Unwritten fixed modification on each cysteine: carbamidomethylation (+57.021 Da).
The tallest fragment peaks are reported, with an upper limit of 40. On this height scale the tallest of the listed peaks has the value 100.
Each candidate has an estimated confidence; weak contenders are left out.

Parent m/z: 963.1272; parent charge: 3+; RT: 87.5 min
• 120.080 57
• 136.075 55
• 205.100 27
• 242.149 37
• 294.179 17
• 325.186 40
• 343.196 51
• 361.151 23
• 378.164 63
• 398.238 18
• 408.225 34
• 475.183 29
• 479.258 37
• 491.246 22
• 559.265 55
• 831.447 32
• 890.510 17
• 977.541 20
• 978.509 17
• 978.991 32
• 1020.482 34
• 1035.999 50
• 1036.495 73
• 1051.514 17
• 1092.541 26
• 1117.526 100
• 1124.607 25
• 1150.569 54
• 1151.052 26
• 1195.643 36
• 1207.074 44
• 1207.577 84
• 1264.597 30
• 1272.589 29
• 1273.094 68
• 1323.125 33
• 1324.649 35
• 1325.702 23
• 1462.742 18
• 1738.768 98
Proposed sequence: AGLTMNDIDAFEFHEAFSGQILANFK at M+1 - more likely than not, 75%; AGLTMN[+0.9840]DIDAFEFHEAFSGQILANFK - less likely, 15%
Deamidation and a 13C precursor both add about 1 Da.
Protein match: Trifunctional enzyme subunit beta, mitochondrial (HADHB, P55084) | Organism: Homo sapiens
Fragment ions under the best match: y2 (294.179) | y3 (408.225) | y4 (479.258) | y8 (890.510) | y9 (977.541) | y10 (1124.607) | y11 (1195.643) | y18²⁺ (1035.999) | y19²⁺ (1092.541) | y21²⁺ (1207.074) | y22²⁺ (1272.589) | y23²⁺ (1323.125) | b3 (242.149) | b4 (343.196) | b4-H2O (325.186) | imm(F) (120.080) | y18²⁺ 13C (1036.495) | y21²⁺ 13C (1207.577) | y22²⁺ 13C (1273.094)

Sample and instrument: The sample originates from Homo sapiens. enzyme=trypsin. Fragment ions were generated by HCD.